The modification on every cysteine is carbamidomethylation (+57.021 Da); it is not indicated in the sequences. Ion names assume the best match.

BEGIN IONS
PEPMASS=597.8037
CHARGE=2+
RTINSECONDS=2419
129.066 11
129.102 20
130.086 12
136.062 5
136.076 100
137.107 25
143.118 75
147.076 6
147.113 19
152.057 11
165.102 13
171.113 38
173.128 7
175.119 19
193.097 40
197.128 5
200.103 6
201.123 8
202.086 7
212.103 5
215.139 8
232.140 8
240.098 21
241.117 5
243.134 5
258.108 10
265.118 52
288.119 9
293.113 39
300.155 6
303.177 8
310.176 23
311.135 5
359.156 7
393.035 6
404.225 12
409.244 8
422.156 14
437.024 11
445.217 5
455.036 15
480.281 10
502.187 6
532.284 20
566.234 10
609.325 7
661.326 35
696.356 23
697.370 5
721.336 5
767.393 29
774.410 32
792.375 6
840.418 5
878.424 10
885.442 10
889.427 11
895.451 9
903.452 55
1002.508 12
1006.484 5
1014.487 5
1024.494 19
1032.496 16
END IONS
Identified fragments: 129.102 is y1-H2O | 130.086 is y1-NH3 | 136.076 is immonium Y | 143.118 is a2 | 147.113 is y1 | 171.113 is b2 | 288.119 is int. ASE | 300.155 is b3 | 310.176 is y2 | 359.156 is int. ASEA | 409.244 is y3 | 480.281 is y4 | 609.325 is y5 | 696.356 is y6 | 767.393 is y7 | 878.424 is y8-NH3 | 895.451 is y8 | 1006.484 is y9-H2O | 1024.494 is y9
Candidates, best first: {"AVEQASEAVYK": "confident"}
Elemental formula: C52H83N13O19
Calculated monoisotopic mass: 1193.5928 Da
Protein: FAD synthase (FLAD1, Q8NFF5)
Position in protein: 358-368
Protein's organism: Homo sapiens
Specificity: one end was not made by the enzyme

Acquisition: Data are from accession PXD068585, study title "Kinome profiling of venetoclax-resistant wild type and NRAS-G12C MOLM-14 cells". The analysed material came from Homo sapiens. Cell lysates (1 mg protein) enriched on multiplexed kinase inhibitor beads, eluted, reduced/alkylated, trypsin digested, C18 desalted; 120-min C18 nanoLC gradient, Orbitrap DDA (HCD, 20 dependent scans). Experimental condition: strain: MOLM-14; material: cells; genotype: NRAS G12C; extract: multiplexed kinase inhibitor bead enrichment. Protease for the digest: trypsin. For these measurements the instrument was Q Exactive HF and fragmentation was done by HCD.